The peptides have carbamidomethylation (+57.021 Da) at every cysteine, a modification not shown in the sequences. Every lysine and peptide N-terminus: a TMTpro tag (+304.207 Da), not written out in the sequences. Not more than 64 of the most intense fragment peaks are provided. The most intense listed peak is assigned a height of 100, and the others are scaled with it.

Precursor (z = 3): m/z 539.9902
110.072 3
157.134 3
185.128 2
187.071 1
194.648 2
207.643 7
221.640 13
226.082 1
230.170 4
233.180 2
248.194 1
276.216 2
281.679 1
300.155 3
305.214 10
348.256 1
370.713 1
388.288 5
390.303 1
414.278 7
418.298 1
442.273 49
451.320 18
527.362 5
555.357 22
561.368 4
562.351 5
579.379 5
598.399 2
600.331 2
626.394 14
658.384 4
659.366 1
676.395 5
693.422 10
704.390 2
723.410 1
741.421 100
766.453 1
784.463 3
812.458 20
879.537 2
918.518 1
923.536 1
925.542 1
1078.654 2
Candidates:
#1 HLADAINQK (0.99)
Modifications: only the fixed ones
Chemical formula: C59[13C]14H122N16[15N]4O20
Monoisotopic mass: 1616.9495 Da
Error: -0.5 ppm
Intensity explained: 87%
Bond coverage: 8 of 8
Source protein: AFG3-like protein 2 (AFG3L2, A0A9F2N5S4)
Protein positions: 538-546
Measured neutral mass: 1616.949 Da
Residues whose order the peaks leave open: none
Peak annotations: 110.072 -> immonium H; 157.134 -> int LA-CO; 185.128 -> int LA; 187.071 -> int AD; 221.640 -> b1^2; 281.679 -> y2-NH3^2; 300.155 -> int LAD; 305.214 -> tag ion; 414.278 -> a1; 442.273 -> b1; 451.320 -> y1; 527.362 -> a2; 555.357 -> b2; 561.368 -> y2-H2O; 562.351 -> y2-NH3; 579.379 -> y2; 598.399 -> a3; 626.394 -> b3; 676.395 -> y3-NH3; 693.422 -> y3; 723.410 -> b4-H2O; 741.421 -> b4; 784.463 -> a5; 812.458 -> b5; 925.542 -> b6

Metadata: Sample origin: Python bivittatus. Recorded for this sample: material: heart ventricle tissue; mixed: pooled feeding timepoints (TMT multiplex). enzyme=trypsin. Instrument | Q Exactive HF-X. Processing: isotope clusters collapsed and converted to charge 1; other peaks left as measured.